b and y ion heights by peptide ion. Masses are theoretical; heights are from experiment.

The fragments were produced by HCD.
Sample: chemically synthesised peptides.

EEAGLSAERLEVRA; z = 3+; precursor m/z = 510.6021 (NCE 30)
```
259.092 (rel. int. 60) = b2
345.224 (rel. int. 90) = y3
372.230 (rel. int. 30) = y6²⁺
436.751 (rel. int. 50) = y7²⁺
472.270 (rel. int. 160) = y8²⁺
474.267 (rel. int. 10) = y4
515.786 (rel. int. 999) = y9²⁺
572.328 (rel. int. 230) = y10²⁺
600.838 (rel. int. 769) = y11²⁺
636.357 (rel. int. 699) = y12²⁺
700.878 (rel. int. 40) = y13²⁺
```

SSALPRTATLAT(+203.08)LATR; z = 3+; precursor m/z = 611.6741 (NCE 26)
```
175.071 (rel. int. 250) = b2
175.119 (rel. int. 40) = y1
246.108 (rel. int. 320) = b3
276.167 (rel. int. 70) = y2
347.204 (rel. int. 300) = y3
359.193 (rel. int. 170) = b4
443.243 (rel. int. 50) = b9²⁺
460.288 (rel. int. 280) = y4
535.304 (rel. int. 170) = b11²⁺
612.346 (rel. int. 70) = b6
737.915 (rel. int. 999) = y12²⁺
764.415 (rel. int. 70) = y5
784.431 (rel. int. 80) = b8
794.457 (rel. int. 190) = y13²⁺
829.975 (rel. int. 360) = y14²⁺
835.452 (rel. int. 160) = y6
885.479 (rel. int. 260) = b9
998.563 (rel. int. 160) = b10
```

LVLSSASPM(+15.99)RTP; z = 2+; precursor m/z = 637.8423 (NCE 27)
```
116.071 (rel. int. 120) = y1
213.160 (rel. int. 999) = b2
217.118 (rel. int. 60) = y2
326.244 (rel. int. 270) = b3
352.673 (rel. int. 10) = y6²⁺
373.219 (rel. int. 60) = y3
413.276 (rel. int. 120) = b4
431.708 (rel. int. 30) = y8²⁺
475.224 (rel. int. 40) = y9²⁺
500.308 (rel. int. 30) = b5
520.255 (rel. int. 20) = y4
529.787 (rel. int. 40) = b10²⁺
531.766 (rel. int. 320) = y10²⁺
571.345 (rel. int. 70) = b6
580.311 (rel. int. 140) = b11²⁺
581.300 (rel. int. 20) = y11²⁺
617.308 (rel. int. 569) = y5
658.377 (rel. int. 50) = b7
704.340 (rel. int. 480) = y6
775.377 (rel. int. 300) = y7
862.409 (rel. int. 360) = y8
949.441 (rel. int. 639) = y9
1058.566 (rel. int. 40) = b10
1062.525 (rel. int. 480) = y10
1159.614 (rel. int. 70) = b11
1161.593 (rel. int. 10) = y11
```

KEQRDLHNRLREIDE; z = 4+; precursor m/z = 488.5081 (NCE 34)
```
148.060 (rel. int. 69) = y1
263.087 (rel. int. 42) = y2
432.234 (rel. int. 55) = y10³⁺
522.610 (rel. int. 55) = y12³⁺
522.775 (rel. int. 28) = y8²⁺
565.296 (rel. int. 527) = y13³⁺
591.305 (rel. int. 83) = y9²⁺
601.991 (rel. int. 28) = b14³⁺
608.310 (rel. int. 999) = y14³⁺
647.847 (rel. int. 97) = y10²⁺
705.360 (rel. int. 28) = y11²⁺
```

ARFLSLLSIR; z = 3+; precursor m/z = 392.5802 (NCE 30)
```
175.119 (rel. int. 250) = y1
228.146 (rel. int. 70) = b2
244.663 (rel. int. 20) = y4²⁺
288.169 (rel. int. 30) = b5²⁺
288.203 (rel. int. 90) = y2
375.235 (rel. int. 999) = y3
488.319 (rel. int. 809) = y4
575.330 (rel. int. 460) = b5
601.403 (rel. int. 130) = y5
688.414 (rel. int. 420) = b6
```